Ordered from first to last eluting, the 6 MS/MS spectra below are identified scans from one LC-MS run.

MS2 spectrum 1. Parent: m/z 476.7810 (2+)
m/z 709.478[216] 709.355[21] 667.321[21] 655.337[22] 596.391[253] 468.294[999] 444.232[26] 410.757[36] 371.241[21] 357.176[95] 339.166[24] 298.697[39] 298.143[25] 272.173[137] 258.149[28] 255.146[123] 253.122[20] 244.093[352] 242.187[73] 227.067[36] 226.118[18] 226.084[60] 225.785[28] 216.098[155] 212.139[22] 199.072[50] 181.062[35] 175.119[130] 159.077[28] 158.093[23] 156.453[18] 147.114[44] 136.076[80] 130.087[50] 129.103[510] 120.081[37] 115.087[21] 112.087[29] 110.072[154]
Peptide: NELKPVPR
Probability: 0.99
Modified residues: none; Elemental formula: C42H73N13O12; Precursor neutral mass: 951.547 Da; Stretches of unproven order: N1-E2
Matched peaks: {"468.294": "y4", "244.093": "b2", "596.391": "y5", "709.478": "y6", "216.098": "a2", "272.173": "y2", "175.119": "y1", "255.146": "y2-NH3", "357.176": "b3", "242.187": "int LK", "226.084": "b2-H2O", "298.697": "y5^2", "410.757": "y7-H2O^2", "227.067": "b2-NH3", "112.087": "imm R-NH3", "339.166": "b3-H2O", "158.093": "y1-NH3", "371.241": "y3"}

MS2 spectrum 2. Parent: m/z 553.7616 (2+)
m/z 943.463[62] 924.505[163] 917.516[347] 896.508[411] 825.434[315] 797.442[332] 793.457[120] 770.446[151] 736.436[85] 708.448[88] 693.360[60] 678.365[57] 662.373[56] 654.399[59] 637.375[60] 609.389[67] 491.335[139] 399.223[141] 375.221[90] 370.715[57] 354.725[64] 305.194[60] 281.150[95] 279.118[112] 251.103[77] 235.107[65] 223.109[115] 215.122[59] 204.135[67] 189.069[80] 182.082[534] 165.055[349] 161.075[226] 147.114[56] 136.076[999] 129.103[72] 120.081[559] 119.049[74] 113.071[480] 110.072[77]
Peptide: YSYNDFLGK
Probability: 0.99
Modified residues: none; Elemental formula: C52H71N11O16; Precursor neutral mass: 1105.509 Da; Stretches of unproven order: N4-L7
Matched peaks: {"136.076": "imm Y", "120.081": "imm F", "223.109": "a2", "251.103": "b2", "129.103": "y1-H2O", "204.135": "y2", "943.463": "y8", "693.360": "y6", "147.114": "y1"}

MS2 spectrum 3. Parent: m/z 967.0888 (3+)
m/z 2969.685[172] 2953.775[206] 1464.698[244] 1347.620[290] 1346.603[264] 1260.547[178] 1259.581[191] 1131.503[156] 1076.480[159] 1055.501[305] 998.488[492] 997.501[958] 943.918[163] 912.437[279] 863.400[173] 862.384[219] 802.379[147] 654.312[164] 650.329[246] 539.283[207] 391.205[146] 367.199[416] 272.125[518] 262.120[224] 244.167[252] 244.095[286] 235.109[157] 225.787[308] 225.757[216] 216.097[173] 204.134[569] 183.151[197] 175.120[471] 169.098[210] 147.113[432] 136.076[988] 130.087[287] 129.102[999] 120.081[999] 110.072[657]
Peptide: VGDFNESTYYMEGNTGHPVFDTAYGK
Probability: 0.90
Modified residues: none; Elemental formula: C129H179N31O44S; Precursor neutral mass: 2898.245 Da; Stretches of unproven order: V1-D3, F4-Y9, M11-H17, P18-F20, T22-A23
Matched peaks: {"120.081": "imm F", "129.102": "a2", "136.076": "imm Y", "997.501": "y9", "110.072": "imm H", "204.134": "y2", "272.125": "b3", "147.113": "y1", "367.199": "y3", "130.087": "y1-NH3", "244.095": "int NE", "262.120": "int FN", "862.384": "y16^2", "539.283": "y5", "216.097": "int NT", "654.312": "y6", "943.918": "y17^2", "235.109": "int AY"}

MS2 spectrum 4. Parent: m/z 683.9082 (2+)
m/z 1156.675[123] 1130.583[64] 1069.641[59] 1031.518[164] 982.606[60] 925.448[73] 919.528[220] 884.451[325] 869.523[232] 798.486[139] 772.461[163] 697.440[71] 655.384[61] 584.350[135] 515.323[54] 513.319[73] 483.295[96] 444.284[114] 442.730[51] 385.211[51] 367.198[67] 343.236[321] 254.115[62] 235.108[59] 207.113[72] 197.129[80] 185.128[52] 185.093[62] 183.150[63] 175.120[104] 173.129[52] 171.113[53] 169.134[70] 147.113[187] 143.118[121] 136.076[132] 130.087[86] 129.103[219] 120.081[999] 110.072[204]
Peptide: IPSSIATLAPQLR
Probability: 0.99
Modified residues: none; Elemental formula: C61H107N17O18; Precursor neutral mass: 1365.802 Da; Stretches of unproven order: I1-P2, P10-L12
Matched peaks: {"869.523": "y8", "798.486": "y7", "584.350": "y5", "1156.675": "y11", "175.120": "y1", "483.295": "y9-NH3^2", "513.319": "y4", "697.440": "y6", "367.198": "b4-H2O", "183.150": "a2", "982.606": "y9", "1069.641": "y10", "385.211": "b4"}
Likely interfering peptide: KPSAVTANDFVFSGLATPVK, charge 3, m/z 683.71; its peaks: y1 147.113, y3 343.236, y4 444.284, y5 515.323, b7 655.384, y8 772.461, b9 884.451, y9 919.528, b10 1031.518, b11 1130.583

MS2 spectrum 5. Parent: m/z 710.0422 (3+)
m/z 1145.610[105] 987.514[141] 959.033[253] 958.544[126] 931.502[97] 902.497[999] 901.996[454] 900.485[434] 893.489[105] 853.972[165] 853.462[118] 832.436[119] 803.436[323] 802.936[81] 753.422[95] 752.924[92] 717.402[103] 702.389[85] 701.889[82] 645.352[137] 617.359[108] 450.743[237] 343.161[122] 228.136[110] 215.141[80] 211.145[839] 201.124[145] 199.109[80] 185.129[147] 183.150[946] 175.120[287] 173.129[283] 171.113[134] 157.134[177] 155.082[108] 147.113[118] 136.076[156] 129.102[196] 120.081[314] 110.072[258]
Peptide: ALINDLLETSASPGESEILR
Probability: 0.90
Modified residues: none; Elemental formula: C91H154N24O34; Precursor neutral mass: 2127.105 Da; Stretches of unproven order: A1-L2, I3-A11, G14-E15, S16-L19
Matched peaks: {"900.485": "y8", "803.436": "y7", "175.120": "y1", "450.743": "y8^2", "157.134": "a2", "185.129": "b2", "987.514": "y9", "343.161": "int IND", "617.359": "y5"}

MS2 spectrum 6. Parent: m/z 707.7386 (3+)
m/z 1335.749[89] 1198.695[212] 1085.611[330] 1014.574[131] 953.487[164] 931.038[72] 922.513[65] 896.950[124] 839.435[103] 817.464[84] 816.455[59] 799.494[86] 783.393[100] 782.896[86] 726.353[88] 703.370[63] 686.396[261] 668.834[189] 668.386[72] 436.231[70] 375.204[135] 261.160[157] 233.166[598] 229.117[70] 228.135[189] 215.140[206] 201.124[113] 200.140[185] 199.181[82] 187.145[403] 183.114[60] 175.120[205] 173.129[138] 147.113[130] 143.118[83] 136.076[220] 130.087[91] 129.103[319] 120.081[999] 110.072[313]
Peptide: FINIINAHLANTIGNLLNR
Probability: 0.99
Modified residues: none; Elemental formula: C95H157N29O26; Precursor neutral mass: 2120.194 Da; Stretches of unproven order: F1-I2, I5-A7, N11-I13, G14-N18
Matched peaks: {"120.081": "imm F", "233.166": "a2", "187.145": "int TI-CO", "1085.611": "y10", "110.072": "imm H", "686.396": "y6", "1198.695": "y11", "215.140": "int TI", "175.120": "y1", "228.135": "int IN", "200.140": "int IN-CO", "261.160": "b2", "375.204": "b3", "1014.574": "y9", "1335.749": "y12", "817.464": "y15^2", "668.386": "y12^2", "931.038": "y17^2", "436.231": "int INAH", "922.513": "y17-NH3^2"}

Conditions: The digest was prepared with trypsin. Peptides were fragmented with HCD.